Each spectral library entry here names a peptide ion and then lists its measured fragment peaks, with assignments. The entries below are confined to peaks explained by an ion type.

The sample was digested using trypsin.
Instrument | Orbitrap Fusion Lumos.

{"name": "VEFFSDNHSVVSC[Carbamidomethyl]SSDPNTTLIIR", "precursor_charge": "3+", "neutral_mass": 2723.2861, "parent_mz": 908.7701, "mz": [175.119, 201.123, 212.102, 229.118, 288.203, 313.151, 376.186, 401.286, 514.372, 527.281, 615.419, 716.466, 813.482, 830.509, 910.539, 927.562, 976.409, 1042.586, 1045.439, 1046.427, 1063.447, 1129.615, 1144.506, 1162.521, 1216.642, 1261.583, 1463.712, 1562.792], "intensity": [68, 137, 29, 170, 36, 32, 31, 41, 39, 26, 73, 86, 27, 113, 84, 999, 40, 80, 40, 27, 71, 79, 68, 81, 88, 31, 52, 46], "ion": ["y1", "a2", "PN internal", "b2", "y2", "PNT internal", "b3", "y3", "y4", "PNTTL internal", "y5", "y6", "y7-NH3", "y7", "y8-NH3", "y8", "b8", "y9", "b9-H2O", "b9-NH3", "b9", "y10", "b10-H2O", "b10", "y11", "b11", "y13", "y14"]}
Reliability: 0.99

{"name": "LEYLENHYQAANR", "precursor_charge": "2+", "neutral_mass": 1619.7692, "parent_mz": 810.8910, "mz": [136.075, 175.118, 215.139, 243.133, 249.159, 252.110, 277.154, 293.113, 360.199, 388.184, 406.194, 431.234, 487.231, 542.265, 559.294, 599.782, 689.829, 722.357, 802.364, 859.411, 956.424, 973.452, 1085.477, 1102.493, 1215.581, 1378.653], "intensity": [275, 231, 341, 793, 170, 64, 125, 58, 138, 113, 283, 245, 124, 159, 408, 91, 155, 858, 158, 825, 121, 640, 186, 999, 422, 172], "ion": ["imm. Y", "y1", "a2", "b2", "YL-CO internal", "NH internal", "YL internal", "EY internal", "y3", "b3-H2O", "b3", "y4", "y8²⁺", "y5-NH3", "y5", "y10-NH3²⁺", "y11²⁺", "y6", "precursor-NH3²⁺", "y7", "y8-NH3", "y8", "y9-NH3", "y9", "y10", "y11"]}
Reliability: 0.99

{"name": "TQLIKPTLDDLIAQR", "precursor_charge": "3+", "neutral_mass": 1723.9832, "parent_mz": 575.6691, "mz": [175.119, 212.103, 230.114, 242.186, 303.178, 343.198, 344.145, 374.215, 427.220, 487.300, 542.246, 600.384, 715.410, 830.438, 943.518, 1044.569, 1123.611, 1125.615, 1141.623, 1251.711, 1269.721, 1495.881, 1606.920], "intensity": [56, 27, 251, 31, 37, 104, 26, 310, 41, 333, 54, 166, 175, 230, 94, 99, 62, 146, 999, 57, 319, 40, 36], "ion": ["y1", "b2-H2O", "b2", "IK internal", "y2", "b3", "LDD internal", "y3", "PTLD internal", "y4", "PTLDD internal", "y5", "y6", "y7", "y8", "y9", "y10-H2O", "b10", "y10", "y11-H2O", "y11", "y13", "y14-NH3"]}
Reliability: 0.99

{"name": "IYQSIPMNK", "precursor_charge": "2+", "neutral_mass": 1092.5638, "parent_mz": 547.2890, "mz": [129.102, 136.076, 147.112, 173.128, 201.123, 229.100, 245.126, 249.159, 261.155, 277.154, 292.129, 343.143, 392.195, 400.210, 472.222, 489.249, 602.333, 689.363, 800.400, 817.422, 980.481], "intensity": [102, 322, 63, 65, 40, 38, 37, 343, 176, 82, 74, 87, 55, 76, 70, 999, 53, 195, 162, 136, 93], "ion": ["y1-H2O", "imm. Y", "y1", "SI-CO internal", "SI internal", "PM internal", "y4²⁺", "a2", "y2", "b2", "YQ internal", "PMN internal", "y3", "y7-H2O²⁺", "y4-NH3", "y4", "y5", "y6", "y7-NH3", "y7", "y8"]}
Reliability: 0.99